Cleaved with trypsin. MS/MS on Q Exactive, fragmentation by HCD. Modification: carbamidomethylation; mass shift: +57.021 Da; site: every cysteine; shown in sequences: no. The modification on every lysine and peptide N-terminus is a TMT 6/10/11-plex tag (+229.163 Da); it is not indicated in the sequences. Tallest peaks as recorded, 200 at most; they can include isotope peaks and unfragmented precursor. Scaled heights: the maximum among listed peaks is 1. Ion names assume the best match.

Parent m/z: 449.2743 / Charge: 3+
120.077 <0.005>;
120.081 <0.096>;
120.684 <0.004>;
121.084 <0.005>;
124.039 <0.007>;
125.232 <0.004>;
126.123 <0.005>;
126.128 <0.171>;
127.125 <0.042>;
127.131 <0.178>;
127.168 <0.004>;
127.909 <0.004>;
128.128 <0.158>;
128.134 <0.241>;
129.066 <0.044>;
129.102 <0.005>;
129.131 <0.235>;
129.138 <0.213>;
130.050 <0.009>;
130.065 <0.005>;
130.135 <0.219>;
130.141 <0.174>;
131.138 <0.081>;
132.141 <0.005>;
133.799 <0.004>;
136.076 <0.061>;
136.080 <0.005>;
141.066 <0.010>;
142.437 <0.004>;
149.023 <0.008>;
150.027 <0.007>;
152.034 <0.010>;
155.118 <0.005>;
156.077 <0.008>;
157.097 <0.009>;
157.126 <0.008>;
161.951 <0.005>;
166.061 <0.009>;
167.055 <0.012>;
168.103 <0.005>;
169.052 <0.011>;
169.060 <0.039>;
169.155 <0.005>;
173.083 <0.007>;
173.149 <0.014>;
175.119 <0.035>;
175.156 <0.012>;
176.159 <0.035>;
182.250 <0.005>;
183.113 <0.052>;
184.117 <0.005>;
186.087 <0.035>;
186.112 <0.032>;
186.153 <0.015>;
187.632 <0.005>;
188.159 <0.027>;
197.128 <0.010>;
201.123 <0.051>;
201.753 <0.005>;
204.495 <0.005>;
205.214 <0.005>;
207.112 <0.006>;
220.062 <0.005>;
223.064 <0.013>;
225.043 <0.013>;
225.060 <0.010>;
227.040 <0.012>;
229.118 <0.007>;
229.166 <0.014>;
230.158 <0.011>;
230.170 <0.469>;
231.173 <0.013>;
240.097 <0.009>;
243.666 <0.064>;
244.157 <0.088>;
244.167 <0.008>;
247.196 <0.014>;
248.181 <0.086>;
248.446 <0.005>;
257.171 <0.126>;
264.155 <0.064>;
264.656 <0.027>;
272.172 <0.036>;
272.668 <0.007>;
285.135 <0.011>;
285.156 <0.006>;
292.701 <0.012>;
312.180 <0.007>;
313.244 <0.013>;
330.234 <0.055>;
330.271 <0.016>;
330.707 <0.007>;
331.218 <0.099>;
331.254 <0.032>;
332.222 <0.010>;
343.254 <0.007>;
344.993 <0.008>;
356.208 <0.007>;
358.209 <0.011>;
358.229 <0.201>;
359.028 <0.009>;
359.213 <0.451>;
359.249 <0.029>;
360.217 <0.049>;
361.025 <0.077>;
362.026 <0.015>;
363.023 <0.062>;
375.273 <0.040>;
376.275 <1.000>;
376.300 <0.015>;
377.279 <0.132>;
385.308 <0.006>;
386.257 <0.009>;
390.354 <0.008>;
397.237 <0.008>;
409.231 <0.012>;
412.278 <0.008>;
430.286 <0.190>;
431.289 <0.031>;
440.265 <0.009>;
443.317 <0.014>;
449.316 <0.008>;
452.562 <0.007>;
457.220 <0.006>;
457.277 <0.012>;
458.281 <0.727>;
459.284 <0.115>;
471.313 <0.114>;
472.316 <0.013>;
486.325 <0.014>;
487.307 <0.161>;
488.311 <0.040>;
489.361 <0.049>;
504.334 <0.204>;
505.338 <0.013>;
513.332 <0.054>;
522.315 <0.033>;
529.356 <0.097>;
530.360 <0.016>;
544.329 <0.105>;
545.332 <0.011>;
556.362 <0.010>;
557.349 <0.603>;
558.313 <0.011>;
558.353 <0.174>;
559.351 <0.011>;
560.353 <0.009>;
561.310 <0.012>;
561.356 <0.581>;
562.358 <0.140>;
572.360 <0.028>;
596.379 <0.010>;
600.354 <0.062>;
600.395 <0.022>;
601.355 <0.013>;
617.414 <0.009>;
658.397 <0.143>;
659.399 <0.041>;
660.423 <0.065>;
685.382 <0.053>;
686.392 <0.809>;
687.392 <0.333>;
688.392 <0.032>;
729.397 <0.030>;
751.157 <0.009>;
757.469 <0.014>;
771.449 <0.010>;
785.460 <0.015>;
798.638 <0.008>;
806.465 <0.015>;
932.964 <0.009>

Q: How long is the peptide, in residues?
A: Residue count: 8.

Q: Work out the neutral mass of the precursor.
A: 1344.801 Da; that is (m/z − 1.00728) times 3.

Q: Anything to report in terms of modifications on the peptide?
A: None to report.

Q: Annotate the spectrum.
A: 376.275 y1, 504.334 y2, 561.356 y3, 660.423 y4, 359.213 b1, 458.281 b2, 557.349 b3, 686.392 b4, 785.460 b5, 359.249 y1-17, 486.325 y2-18, 487.307 y2-17, 244.157 y2-17^2, 544.329 y3-17, 272.668 y3-17^2, 771.449 y5-18, 331.218 a1, 430.286 a2, 529.356 a3, 658.397 a4, 757.469 a5, 129.102 int VG-28, 157.097 int VG, 186.087 int GQ, 201.123 int VE-28, 229.118 int VE, 285.156 int VGQ, 230.170 cleaved tag, 126.123 reporter, 126.128 reporter, 127.125 reporter, 127.131 reporter, 128.128 reporter, 128.134 reporter, 129.131 reporter, 129.138 reporter, 130.135 reporter, 130.141 reporter, 131.138 reporter, 132.141 reporter M+1, 231.173 cleaved tag M+1, 332.222 a1 M+1, 360.217 b1 M+1, 377.279 y1 M+1, 431.289 a2 M+1, 459.284 b2 M+1, 488.311 y2-17 M+1, 505.338 y2 M+1, 530.360 a3 M+1, 545.332 y3-17 M+1, 558.353 b3 M+1, 559.351 b3 M+2, 562.358 y3 M+1, 659.399 a4 M+1, 687.392 b4 M+1, 688.392 b4 M+2

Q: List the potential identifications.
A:
- EVVEVGQK - near certain, 99%

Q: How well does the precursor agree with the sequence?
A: The calculated m/z comes out at 449.2746, for an error of -0.6 ppm.